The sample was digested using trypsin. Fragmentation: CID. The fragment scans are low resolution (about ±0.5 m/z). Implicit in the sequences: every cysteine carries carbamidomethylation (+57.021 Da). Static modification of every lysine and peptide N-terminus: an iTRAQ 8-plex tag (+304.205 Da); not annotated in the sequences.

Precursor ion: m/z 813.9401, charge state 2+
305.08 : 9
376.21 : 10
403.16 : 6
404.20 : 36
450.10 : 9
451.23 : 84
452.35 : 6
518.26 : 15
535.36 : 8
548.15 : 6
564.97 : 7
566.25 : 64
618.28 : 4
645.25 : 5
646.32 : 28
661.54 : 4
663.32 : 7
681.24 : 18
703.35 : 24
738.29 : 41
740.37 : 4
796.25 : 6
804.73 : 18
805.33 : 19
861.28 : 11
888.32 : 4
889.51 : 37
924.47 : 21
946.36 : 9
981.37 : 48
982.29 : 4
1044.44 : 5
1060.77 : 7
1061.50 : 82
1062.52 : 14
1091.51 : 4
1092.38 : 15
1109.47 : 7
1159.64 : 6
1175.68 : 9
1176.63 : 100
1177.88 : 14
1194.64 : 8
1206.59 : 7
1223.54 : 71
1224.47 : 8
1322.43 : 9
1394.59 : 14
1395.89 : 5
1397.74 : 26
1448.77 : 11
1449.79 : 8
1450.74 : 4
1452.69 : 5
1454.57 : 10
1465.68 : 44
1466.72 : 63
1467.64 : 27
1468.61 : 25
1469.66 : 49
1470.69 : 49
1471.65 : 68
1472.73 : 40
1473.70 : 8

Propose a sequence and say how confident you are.
- VNQGWGDDK (confidence 99%)

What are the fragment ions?
376.21 is a1, 404.20 is b1, 451.23 is y1, 452.35 is y1 M+1, 518.26 is b2, 566.25 is y2, 618.28 is a3, 646.32 is b3, 663.32 is y3-18, 681.24 is y3, 703.35 is b4, 738.29 is y4, 804.73 is precursor-18^2, 889.51 is b5, 924.47 is y5, 946.36 is b6, 981.37 is y6, 982.29 is y6 M+1, 1044.44 is b7-17, 1061.50 is b7, 1062.52 is b7 M+1, 1091.51 is y7-18, 1092.38 is y7-17, 1109.47 is y7, 1176.63 is b8, 1206.59 is y8-17, 1223.54 is y8, 1224.47 is y8 M+1

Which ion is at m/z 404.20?
m/z: 404.20 | Ion: b1 | Description: the first residue (V), charge 1+